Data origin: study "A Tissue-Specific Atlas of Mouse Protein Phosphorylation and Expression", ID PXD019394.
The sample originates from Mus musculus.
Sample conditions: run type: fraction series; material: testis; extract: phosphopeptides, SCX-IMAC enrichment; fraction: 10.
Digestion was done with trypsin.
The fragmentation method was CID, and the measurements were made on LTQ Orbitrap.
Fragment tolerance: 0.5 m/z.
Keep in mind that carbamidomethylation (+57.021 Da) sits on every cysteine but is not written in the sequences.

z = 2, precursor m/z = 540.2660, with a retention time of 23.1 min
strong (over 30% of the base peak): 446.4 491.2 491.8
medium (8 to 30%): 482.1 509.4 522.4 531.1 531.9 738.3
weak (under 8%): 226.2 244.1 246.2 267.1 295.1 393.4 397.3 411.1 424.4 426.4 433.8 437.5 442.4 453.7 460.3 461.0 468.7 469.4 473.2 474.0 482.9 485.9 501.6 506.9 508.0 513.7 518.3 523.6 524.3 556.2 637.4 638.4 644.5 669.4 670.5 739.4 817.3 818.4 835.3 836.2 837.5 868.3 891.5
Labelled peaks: 244.1: y2 +PK, 411.1: y3 +S[+79.9663], 891.5: y7, 446.4: y7++, 556.2: b5, 669.4: b6 +L, 397.3: y7-H3PO4++, 738.3: b7-H3PO4, 835.3: b8-H3PO4, 491.2: precursor-H3PO4++, 531.1: precursor-H2O++, 670.5: b6 isotope, 739.4: b7-H3PO4 isotope
Proposed sequence: TSPNRLS[+79.9663]PK
Reliability: 99%
Other contenders: none found
PTMs: phosphorylation on S7 | Elemental formula: C42H75N14O17P | Theoretical neutral mass: 1078.5172 Da | Bonds covered: 4 of 8 | Source protein: Zinc phosphodiesterase ELAC protein 2 (Elac2, Q80Y81) | Residues: 194-202 | Organism: Mus musculus | Neutral mass: 1078.517 Da